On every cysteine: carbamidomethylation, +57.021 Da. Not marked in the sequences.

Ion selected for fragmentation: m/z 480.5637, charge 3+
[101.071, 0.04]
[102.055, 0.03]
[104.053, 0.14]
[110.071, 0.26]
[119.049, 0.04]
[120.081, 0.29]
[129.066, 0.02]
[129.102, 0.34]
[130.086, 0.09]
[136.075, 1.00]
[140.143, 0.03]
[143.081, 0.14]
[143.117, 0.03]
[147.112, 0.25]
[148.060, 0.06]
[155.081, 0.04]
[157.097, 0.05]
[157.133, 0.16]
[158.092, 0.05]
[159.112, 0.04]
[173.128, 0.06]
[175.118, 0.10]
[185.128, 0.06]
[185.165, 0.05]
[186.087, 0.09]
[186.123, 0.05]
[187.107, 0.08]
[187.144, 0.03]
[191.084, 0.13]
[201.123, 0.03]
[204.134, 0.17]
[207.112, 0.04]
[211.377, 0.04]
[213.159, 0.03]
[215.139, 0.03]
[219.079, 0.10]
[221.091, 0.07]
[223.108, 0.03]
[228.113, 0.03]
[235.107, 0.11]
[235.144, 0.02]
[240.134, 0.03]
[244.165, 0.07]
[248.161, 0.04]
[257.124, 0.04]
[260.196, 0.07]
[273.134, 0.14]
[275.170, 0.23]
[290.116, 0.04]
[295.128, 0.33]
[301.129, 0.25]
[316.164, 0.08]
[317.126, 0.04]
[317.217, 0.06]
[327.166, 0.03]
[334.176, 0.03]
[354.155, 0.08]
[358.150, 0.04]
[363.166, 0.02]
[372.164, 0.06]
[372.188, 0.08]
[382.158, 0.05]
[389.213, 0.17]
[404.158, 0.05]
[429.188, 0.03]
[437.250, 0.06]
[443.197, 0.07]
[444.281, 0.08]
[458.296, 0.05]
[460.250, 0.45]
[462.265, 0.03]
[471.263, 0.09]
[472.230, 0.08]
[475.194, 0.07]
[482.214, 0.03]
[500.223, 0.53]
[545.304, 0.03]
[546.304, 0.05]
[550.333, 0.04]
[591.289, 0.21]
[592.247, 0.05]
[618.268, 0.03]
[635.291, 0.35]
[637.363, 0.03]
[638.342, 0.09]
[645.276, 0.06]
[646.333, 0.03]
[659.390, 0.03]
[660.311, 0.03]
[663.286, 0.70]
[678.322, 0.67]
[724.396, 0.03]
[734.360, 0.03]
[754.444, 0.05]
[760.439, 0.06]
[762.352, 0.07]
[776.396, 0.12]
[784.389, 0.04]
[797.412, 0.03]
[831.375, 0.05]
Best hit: HYAAGYVSMANAGK
Confidence: almost certain, 99%
Mods: none
Theoretical neutral mass: 1438.6663 Da
Matched intensity: 71%
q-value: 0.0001
Protein match: Peptidyl-prolyl cis-trans isomerase (LOC116286995, A0A6P8H1B5)
Measured neutral mass: 1438.669 Da
Order taken from the database: H1-Y2
Ions assigned: 147.11 [y1 +K]; 204.13 [y2 +G]; 275.17 [y3 +A]; 389.21 [y4 +N]; 460.25 [y5 +A]; 591.29 [y6 +M]; 678.32 [y7 +S]; 301.13 [b2 +HY]; 372.16 [b3 +A]; 443.20 [b4 +A]; 500.22 [b5 +G]; 663.29 [b6 +Y]; 762.35 [b7 +V]; 129.10 [y1-H2O]; 130.09 [y1-NH3]; 186.12 [y2-H2O]; 187.11 [y2-NH3]; 372.19 [y4-NH3]; 660.31 [y7-H2O]; 354.16 [b3-H2O]; 482.21 [b5-H2O]; 645.28 [b6-H2O]; 831.38 [b8-H2O]; 273.13 [a2]; 472.23 [a5]; 635.29 [a6]; 734.36 [a7]; 101.07 [internal-AG-CO]; 129.07 [internal-AG]; 143.08 [internal-AA]; 158.09 [internal-AN-CO]; 186.09 [internal-AN]; 191.08 [internal-SM-CO]; 207.11 [internal-YA-CO]; 219.08 [internal-SM]; 221.09 [internal-GY]; 235.11 [internal-YA]; 257.12 [internal-ANA]; 290.12 [internal-SMA]; 317.13 [internal-MAN]; 363.17 [internal-YAAG]; 404.16 [internal-SMAN]; 104.05 [M immonium]; 110.07 [H immonium]; 136.08 [Y immonium]
Probable second peptide in the scan: YSRPPNSSLYVR (3+, m/z 480.25): 175.12 [y1]; 437.25 [y3]; 550.33 [y4]; 637.36 [y5]; 724.40 [y6]

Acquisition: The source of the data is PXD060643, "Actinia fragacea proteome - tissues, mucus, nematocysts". Sample: Actinia fragacea. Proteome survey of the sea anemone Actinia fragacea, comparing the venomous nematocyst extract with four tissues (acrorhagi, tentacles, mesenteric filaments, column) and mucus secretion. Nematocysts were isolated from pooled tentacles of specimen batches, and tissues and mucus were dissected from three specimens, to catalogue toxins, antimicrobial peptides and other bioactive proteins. Protein digestion was performed with trypsin. Acquisition instrument: Q Exactive HF.